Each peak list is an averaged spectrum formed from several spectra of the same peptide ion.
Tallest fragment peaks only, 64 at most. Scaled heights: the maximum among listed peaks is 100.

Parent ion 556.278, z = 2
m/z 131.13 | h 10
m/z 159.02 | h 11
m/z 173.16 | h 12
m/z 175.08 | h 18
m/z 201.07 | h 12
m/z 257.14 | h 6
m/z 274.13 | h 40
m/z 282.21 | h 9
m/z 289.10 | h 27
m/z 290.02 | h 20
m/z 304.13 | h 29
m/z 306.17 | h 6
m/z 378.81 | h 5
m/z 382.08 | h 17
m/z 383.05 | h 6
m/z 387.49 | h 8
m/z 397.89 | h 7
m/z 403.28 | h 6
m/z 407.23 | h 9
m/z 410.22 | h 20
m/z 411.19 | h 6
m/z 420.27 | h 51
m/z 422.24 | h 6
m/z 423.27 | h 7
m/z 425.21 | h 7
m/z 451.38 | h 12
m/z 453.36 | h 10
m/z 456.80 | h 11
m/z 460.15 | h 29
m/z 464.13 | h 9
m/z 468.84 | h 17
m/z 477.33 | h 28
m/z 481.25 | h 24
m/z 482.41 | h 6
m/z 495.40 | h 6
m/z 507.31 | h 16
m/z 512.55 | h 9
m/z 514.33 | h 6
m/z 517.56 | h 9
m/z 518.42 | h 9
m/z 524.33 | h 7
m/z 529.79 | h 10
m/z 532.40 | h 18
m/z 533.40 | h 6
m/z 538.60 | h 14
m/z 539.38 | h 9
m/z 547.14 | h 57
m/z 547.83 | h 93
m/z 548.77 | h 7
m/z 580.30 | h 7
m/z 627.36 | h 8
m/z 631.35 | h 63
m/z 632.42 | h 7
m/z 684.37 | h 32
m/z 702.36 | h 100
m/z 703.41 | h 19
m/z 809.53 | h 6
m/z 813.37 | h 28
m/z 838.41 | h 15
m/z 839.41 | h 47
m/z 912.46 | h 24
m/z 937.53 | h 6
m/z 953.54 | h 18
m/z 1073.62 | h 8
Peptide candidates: {"SANHAVEEVR": 0.99}
Modified residues: none
Molecular formula: C45H74N16O17
Calculated mass: 1110.5418 Da
Explained intensity: 52%
Cleavages seen: 8 of 9
Source protein: Pantothenate kinase (coaA, P0A6I3)
Protein's organism: Escherichia coli
Fragment assignments: 175.08 y1, 274.13 y2, 403.28 y3, 532.40 y4, 631.35 y5, 702.36 y6, 839.41 y7, 420.27 y7(2+), 953.54 y8, 477.33 y8(2+), 159.02 b2, 410.22 b4, 481.25 b5, 580.30 b6, 838.41 b8, 937.53 b9, 257.14 y2-17, 514.33 y4-18, 464.13 b5-17, 131.13 a2, 547.14 p-18(2+), 411.19 b4 isotope, 482.41 b5 isotope, 533.40 y4 isotope, 632.42 y5 isotope, 703.41 y6 isotope

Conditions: Sample organism: Escherichia coli. Ion dissociation was performed by HCD. Expect fragment mass errors of up to 0.5 m/z.